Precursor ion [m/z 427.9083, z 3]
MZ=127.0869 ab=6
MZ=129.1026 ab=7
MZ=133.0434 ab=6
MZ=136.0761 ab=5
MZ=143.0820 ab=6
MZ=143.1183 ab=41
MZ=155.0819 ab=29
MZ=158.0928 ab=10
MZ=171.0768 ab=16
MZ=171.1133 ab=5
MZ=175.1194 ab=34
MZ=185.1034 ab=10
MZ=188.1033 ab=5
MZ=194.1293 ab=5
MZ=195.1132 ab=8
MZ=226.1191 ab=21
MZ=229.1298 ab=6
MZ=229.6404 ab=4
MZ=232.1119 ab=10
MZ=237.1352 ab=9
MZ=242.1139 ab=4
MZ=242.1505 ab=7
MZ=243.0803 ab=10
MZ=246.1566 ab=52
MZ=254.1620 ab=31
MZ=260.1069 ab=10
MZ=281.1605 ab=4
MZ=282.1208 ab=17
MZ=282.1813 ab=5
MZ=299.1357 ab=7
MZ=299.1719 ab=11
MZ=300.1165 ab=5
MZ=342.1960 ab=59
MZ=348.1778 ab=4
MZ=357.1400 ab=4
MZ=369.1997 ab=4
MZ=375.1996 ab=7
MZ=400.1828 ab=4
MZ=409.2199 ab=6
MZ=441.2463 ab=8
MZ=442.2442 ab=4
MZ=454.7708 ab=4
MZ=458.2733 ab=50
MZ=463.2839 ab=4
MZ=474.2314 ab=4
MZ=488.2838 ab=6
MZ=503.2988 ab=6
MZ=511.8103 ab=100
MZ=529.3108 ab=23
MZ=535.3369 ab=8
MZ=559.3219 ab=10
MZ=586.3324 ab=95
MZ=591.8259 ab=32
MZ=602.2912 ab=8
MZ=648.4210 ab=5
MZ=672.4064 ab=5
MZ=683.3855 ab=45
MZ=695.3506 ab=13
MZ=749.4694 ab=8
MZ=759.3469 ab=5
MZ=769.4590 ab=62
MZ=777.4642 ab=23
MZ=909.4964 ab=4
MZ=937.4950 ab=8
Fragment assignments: y1 +R = 175.1194, y2 +A = 246.1566, y3 +E = 375.1996, y3++ = 188.1033, y4 +L = 488.2838, y5 +A = 559.3219, y6 +L = 672.4064, y7 +P = 769.4590, y8++ +R = 463.2839, y9++ +P = 511.8103, y10++ +C(cam) = 591.8259, b2 +VC(cam) = 260.1069, y1-NH3 = 158.0928, y2-NH3 = 229.1298, y8-NH3++ = 454.7708, y9-NH3++ = 503.2988, a2 = 232.1119, PLA internal = 282.1813, PRPLA internal = 535.3369, PRPLAL internal = 648.4210, imm. C(cam) = 133.0434
Putative IDs:
- VC(cam)PRPLALEAR (0.99)
Calculated mass: 1280.7023 Da; Precursor mass error: +0.6 ppm; Matched intensity: 37%; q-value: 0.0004; From protein: Cartilage intermediate layer protein 2 (CILP2, Q8IUL8); Order not shown by the fragments: none

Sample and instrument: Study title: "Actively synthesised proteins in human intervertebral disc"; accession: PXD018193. The specimen is from Homo sapiens. Recorded for this sample: material: nucleus pulposus; clinical group: adolescent idiopathic scoliosis (young, non-degenerated); treatment: ex vivo explant culture with heavy arginine and lysine in hypoxia (1% oxygen); time: 7 days; medium: arginine- and lysine-free alpha-MEM with 10% dialysed FBS, Arg6 and Lys4. Protein cleavage by trypsin. Measured on Orbitrap Fusion Lumos (HCD).